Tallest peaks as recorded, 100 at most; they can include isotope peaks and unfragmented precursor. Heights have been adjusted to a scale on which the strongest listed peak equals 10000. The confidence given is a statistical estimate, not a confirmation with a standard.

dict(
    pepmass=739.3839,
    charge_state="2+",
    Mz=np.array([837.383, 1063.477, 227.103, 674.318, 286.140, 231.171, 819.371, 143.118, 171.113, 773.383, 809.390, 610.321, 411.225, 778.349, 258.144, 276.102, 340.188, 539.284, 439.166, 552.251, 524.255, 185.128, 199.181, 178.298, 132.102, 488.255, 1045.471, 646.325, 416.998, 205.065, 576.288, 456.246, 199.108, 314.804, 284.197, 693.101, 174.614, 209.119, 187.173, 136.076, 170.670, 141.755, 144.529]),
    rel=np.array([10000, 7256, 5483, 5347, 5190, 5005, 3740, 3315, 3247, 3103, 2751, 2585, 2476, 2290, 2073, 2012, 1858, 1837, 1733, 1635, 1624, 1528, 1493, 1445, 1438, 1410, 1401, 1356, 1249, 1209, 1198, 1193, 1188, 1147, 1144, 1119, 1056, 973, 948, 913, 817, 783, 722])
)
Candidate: DGILGM(+15.99)AYPEIAVL (prob. 99%)
Modifications: oxidation on M6
Formula: C67H108N14O21S
Monoisotopic mass: 1476.7534 Da
Mass error: -0.1 ppm
Backbone bonds with an ion: 7 of 13
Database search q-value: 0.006
Protein: Aspartic protease 4 (asp-4, Q21966)
Location: 200-213
Protein's organism: Caenorhabditis elegans
What each peak is:
| m/z | ion |
|---|---|
| 132.102 | y(1) |
| 231.171 | y(2) |
| 286.140 | b(3) |
| 456.246 | b(5) |
| 674.318 | b(7) |
| 837.383 | b(8) |
| 1063.477 | b(10) |
| 284.197 | y(3)-18 |
| 539.284 | b(6)-64 |
| 610.321 | b(7)-64 |
| 773.383 | b(8)-64 |
| 819.371 | b(8)-18 |
| 1045.471 | b(10)-18 |
| 258.144 | a(3) |
| 646.325 | a(7) |
| 809.390 | a(8) |
| 143.118 | internal-GI-28 |
| 171.113 | internal-GI |
| 185.128 | internal-IA |
| 199.108 | internal-PE-28 |
| 205.065 | internal-GM(+15.99) |
| 227.103 | internal-PE |
| 276.102 | internal-GM(+15.99)A |
| 340.188 | internal-PEI |
| 411.225 | internal-PEIA |
| 439.166 | internal-GM(+15.99)AY |
| 136.076 | Imm-Y |

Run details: Sampled organism(s): Caenorhabditis elegans. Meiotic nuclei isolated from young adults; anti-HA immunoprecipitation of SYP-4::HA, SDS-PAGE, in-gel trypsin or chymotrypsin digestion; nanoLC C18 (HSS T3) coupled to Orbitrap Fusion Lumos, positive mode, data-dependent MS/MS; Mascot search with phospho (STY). Enzyme used for proteolysis: chymotrypsin.